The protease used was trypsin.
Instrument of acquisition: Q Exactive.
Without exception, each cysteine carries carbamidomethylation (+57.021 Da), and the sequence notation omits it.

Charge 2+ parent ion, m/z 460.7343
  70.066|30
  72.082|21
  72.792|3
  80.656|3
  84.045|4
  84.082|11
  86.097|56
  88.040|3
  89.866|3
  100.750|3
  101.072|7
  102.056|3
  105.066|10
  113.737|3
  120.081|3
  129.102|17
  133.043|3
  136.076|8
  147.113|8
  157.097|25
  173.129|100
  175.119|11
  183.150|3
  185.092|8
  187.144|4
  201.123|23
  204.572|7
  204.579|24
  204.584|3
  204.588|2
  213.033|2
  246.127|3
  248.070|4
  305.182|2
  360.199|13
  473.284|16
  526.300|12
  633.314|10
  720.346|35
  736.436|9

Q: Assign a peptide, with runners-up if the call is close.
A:
1. SLSCLANR	99%

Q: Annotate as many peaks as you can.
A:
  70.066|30 [unknown]
  72.082|21 [unknown]
  72.792|3 [unknown]
  80.656|3 [unknown]
  84.045|4 [unknown]
  84.082|11 [unknown]
  86.097|56 [Imm-L/I]
  88.040|3 [unknown]
  89.866|3 [unknown]
  100.750|3 [unknown]
  101.072|7 [unknown]
  102.056|3 [unknown]
  105.066|10 [unknown]
  113.737|3 [unknown]
  120.081|3 [unknown]
  129.102|17 [unknown]
  133.043|3 [Imm-C(cam)]
  136.076|8 [unknown]
  147.113|8 [unknown]
  157.097|25 [unknown]
  173.129|100 [a2]
  175.119|11 [y1]
  183.150|3 [unknown]
  185.092|8 [unknown]
  187.144|4 [unknown]
  201.123|23 [b2]
  204.572|7 [unknown]
  204.579|24 [unknown]
  204.584|3 [unknown]
  204.588|2 [unknown]
  213.033|2 [unknown]
  246.127|3 [unknown]
  248.070|4 [internal SC]
  305.182|2 [unknown]
  360.199|13 [y3]
  473.284|16 [y4]
  526.300|12 [unknown]
  633.314|10 [y5]
  720.346|35 [y6]
  736.436|9 [unknown]

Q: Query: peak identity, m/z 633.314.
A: Peak m/z 633.314 -> y5: the last 5 residues (CLANR), charge 1+.